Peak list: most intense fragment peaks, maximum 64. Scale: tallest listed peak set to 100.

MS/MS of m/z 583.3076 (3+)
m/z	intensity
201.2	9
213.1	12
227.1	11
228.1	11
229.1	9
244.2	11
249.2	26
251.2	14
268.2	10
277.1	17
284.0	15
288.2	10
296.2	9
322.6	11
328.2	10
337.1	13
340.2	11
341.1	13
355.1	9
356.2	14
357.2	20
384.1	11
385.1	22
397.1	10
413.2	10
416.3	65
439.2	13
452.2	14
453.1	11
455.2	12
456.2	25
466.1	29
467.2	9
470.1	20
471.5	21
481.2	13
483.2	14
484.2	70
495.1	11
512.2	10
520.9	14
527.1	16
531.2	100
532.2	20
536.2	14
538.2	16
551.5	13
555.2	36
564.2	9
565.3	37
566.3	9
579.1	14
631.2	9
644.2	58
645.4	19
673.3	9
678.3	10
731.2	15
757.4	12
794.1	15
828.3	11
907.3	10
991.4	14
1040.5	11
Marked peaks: y2 +IR = 288.2; y4 +GA = 416.3; y5 +D = 531.2; y6 +I = 644.2; y6(2+) = 322.6; y7 +L = 757.4; y10 +PDA = 1040.5; y10(2+) = 520.9; b2 +YL = 277.1; b10 = 991.4; y3-H2O = 341.1; a2 = 249.2; a5 = 536.2; b5 or y11(2+) = 564.2; y5+i = 532.2; y6+i = 645.4
Best hit: YLMGVGSPDALIDGAIR
Confidence in the match: almost certain
Elemental formula: C77H126N20O24S
Monoisotopic mass: 1746.8975 Da
Error: +2.0 ppm
Matched intensity: 36%
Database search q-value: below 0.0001
From protein: Queuine tRNA-ribosyltransferase (tgt, O32053)
Residues whose order the peaks leave open: Y1-L2, M3-S7, P8-A10, G14-A15, I16-R17

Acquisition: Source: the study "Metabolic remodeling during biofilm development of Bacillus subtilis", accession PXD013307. This one is from Bacillus subtilis subsp. subtilis NCIB 3610 = ATCC 6051 = DSM 10. Conditions of this sample: strain: NCIB 3610; material: pellicle biofilm cells; time: 28 h. The enzyme used for digestion was trypsin. Precursors were fragmented using HCD. The fragment scans are low resolution (about ±0.5 m/z).